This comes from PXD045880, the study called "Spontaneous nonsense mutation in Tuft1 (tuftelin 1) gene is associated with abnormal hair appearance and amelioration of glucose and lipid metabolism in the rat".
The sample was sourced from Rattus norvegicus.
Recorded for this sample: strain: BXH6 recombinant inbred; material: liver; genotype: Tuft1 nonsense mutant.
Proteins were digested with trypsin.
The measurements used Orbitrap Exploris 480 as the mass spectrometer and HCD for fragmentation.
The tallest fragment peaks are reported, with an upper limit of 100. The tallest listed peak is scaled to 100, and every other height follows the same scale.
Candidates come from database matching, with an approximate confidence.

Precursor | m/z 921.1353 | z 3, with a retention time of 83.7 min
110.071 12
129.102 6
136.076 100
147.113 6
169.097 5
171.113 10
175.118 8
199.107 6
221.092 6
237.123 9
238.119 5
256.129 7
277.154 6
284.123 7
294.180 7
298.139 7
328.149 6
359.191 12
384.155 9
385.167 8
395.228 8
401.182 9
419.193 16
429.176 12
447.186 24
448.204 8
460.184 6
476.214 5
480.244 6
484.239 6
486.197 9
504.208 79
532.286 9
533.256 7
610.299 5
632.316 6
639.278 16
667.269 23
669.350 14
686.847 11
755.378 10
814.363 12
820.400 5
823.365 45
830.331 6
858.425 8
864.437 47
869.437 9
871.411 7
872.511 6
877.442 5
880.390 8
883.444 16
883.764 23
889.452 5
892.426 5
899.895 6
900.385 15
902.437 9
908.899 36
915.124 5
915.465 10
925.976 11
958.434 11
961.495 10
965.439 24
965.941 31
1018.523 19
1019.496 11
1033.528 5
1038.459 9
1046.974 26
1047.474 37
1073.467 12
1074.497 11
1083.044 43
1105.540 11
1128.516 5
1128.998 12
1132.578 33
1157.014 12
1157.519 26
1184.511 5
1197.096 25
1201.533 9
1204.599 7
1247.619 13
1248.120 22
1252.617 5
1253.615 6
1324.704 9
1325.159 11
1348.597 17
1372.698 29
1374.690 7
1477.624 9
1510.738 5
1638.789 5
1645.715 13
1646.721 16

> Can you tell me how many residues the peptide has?
Peptide length = 27 residues.

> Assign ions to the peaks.
147.113  y1
359.191  y3
533.256  y5
632.316  y6
889.452  y9
1018.523  y10
1105.540  y11
1204.599  y12
1372.698  y14
686.847  y14++
755.378  y15++
1638.789  y16
869.437  y17++
925.976  y18++
961.495  y19++
1083.044  y21++
1132.578  y22++
1197.096  y23++
1247.619  y24++
864.437  y25+++
883.444  y26+++
171.113  b2
129.102  y1-H2O
480.244  b5-H2O
915.124  prec-H2O+++
915.465  prec-NH3+++
238.119  int GPT-H2O
256.129  int GPT
328.149  int PTE
484.239  int PAVSE
110.071  imm H
1248.120  y24++ iso1

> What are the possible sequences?
IGPTEVENALVEHPAVSESAVVSSPDK - 0.99